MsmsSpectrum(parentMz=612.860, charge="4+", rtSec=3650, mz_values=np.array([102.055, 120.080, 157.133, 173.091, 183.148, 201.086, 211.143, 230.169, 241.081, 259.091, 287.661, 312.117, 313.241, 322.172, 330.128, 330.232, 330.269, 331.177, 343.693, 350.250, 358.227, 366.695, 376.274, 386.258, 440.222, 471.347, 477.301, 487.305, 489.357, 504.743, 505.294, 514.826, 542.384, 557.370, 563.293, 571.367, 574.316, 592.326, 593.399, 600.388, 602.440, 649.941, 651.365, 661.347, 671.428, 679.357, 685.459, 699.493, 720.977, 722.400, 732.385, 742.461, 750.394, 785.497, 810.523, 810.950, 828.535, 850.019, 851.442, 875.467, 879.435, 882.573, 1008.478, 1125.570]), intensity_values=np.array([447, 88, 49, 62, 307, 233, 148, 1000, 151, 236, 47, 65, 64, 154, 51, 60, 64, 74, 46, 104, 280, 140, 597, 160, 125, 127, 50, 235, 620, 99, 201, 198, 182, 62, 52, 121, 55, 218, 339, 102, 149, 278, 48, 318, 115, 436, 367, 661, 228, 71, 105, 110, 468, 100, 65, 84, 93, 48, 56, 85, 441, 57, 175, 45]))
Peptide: [TMT6plex]-QFSSAEEAALK[TMT6plex]EPIIK[TMT6plex], probability 99%
Modifications: a TMT 6/10/11-plex tag on the N-terminus, a TMT 6/10/11-plex tag on K11 and a TMT 6/10/11-plex tag on K16
Molecular formula: C103[13C]12H189N22[15N]3O32
Share of listed intensity explained: 86%
Bond coverage: 15 of 15
Taxon: Mus musculus
Observed mass: 2447.411 Da
Order taken from the database: none
Peak assignments: 102.055 immonium E | 120.080 immonium F | 173.091 AE-CO internal | 183.148 PI-CO internal | 201.086 AE internal | 211.143 PI internal | 230.169 intact tag | 241.081 EE-H2O internal | 259.091 EE internal | 312.117 AEE-H2O internal | 330.128 AEE internal | 330.232 a1 | 350.250 y4++ | 358.227 b1 | 376.274 y1 | 471.347 y2-H2O | 477.301 a2 | 487.305 K[TMT6plex]E internal | 489.357 y2 | 505.294 b2 | 542.384 ALK[TMT6plex] internal | 574.316 b3-H2O | 592.326 b3 | 593.399 y6++ | 600.388 LK[TMT6plex]E internal | 602.440 y3 | 649.941 y7++ | 651.365 a4 | 661.347 b4-H2O | 671.428 ALK[TMT6plex]E internal | 679.357 b4 | 685.459 y8++ | 699.493 y4 | 720.977 y9++ | 722.400 a5 | 732.385 b5-H2O | 750.394 b5 | 785.497 y10++ | 810.523 y5-H2O | 810.950 b11++ | 828.535 y5 | 850.019 y11++ | 851.442 a6 | 875.467 b12++ | 879.435 b6 | 1008.478 b7

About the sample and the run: Species: Mus musculus. Experimental condition: material: CD4+ T cell blasts; extract: streptavidin affinity purification; mixed: p110δ-AviTag vs control pull-down, unstimulated vs TCR-stimulated. Enzyme: trypsin. Fragmentation by HCD; spectra measured on Q Exactive Plus.